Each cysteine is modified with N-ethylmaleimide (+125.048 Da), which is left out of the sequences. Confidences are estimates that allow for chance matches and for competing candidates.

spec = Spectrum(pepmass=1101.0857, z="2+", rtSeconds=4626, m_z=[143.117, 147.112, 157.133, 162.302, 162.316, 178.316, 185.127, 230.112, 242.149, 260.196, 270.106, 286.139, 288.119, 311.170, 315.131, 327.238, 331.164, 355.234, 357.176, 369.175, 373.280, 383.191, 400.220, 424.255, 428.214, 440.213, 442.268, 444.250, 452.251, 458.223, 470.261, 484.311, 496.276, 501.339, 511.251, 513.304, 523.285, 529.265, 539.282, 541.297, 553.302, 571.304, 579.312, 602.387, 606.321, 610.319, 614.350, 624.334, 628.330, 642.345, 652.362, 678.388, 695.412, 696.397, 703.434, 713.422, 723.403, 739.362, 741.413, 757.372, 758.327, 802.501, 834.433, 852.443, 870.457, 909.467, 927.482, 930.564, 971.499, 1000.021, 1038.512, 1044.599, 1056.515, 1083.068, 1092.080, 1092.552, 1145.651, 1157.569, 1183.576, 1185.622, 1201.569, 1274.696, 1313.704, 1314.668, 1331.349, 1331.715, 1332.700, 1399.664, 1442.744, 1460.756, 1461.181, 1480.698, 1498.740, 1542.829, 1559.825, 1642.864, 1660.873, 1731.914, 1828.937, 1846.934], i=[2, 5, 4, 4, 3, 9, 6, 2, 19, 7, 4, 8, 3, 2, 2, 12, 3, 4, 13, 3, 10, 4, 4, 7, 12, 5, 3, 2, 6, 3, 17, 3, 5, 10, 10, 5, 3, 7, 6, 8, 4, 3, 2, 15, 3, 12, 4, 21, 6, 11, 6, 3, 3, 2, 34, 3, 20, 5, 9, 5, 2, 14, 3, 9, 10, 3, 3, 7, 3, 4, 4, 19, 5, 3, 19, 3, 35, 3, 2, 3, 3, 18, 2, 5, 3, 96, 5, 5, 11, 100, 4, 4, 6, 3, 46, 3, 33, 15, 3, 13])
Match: LAGLDATVEGETNQVTTQLIK (confidence 0.99)
Molecular formula: C94H161N25O35; Calculated mass: 2200.1587 Da; Precursor mass error: -0.8 ppm; Matched intensity: 80%; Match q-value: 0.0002; Precursor neutral mass: 2200.157 Da; Stretches of unproven order: L1-A2
Peak labels:
147.11,y1
157.13,a2
185.13,b2
230.11,int TQ
242.15,b3
260.20,y2
270.11,int DAT-H2O
286.14,int GLD
288.12,int DAT
327.24,a4
355.23,b4
357.18,int AGLD
373.28,y3
442.27,a5
452.25,b5-H2O
470.26,b5
484.31,y4-NH3
501.34,y4
513.30,a6
523.29,b6-H2O
541.30,b6
602.39,y5
614.35,a7
624.33,b7-H2O
642.35,b7
703.43,y6
713.42,a8
723.40,b8-H2O
741.41,b8
802.50,y7
852.44,b9-H2O
870.46,b9
909.47,b10-H2O
927.48,b10
930.56,y8
971.50,y18-H2O^2+
1000.02,y19-H2O^2+
1038.51,b11-H2O
1044.60,y9
1056.52,b11
1092.08,parent-H2O^2+
1145.65,y10
1157.57,b12
1274.70,y11
1313.70,y12-H2O
1331.72,y12
1399.66,b14
1442.74,y13-H2O
1460.76,y13
1498.74,b15
1559.83,y14
1642.86,y15-H2O
1660.87,y15
1731.91,y16
1828.94,y17-H2O
1846.93,y17

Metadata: Species listed for the study: Yarrowia lipolytica and Rhodotorula toruloides. Sample conditions: strain: IFO0880; material: cells; method: label-free data-dependent acquisition, Orbitrap Fusion Lumos. Digestion protease: trypsin. Fragmentation technique: HCD.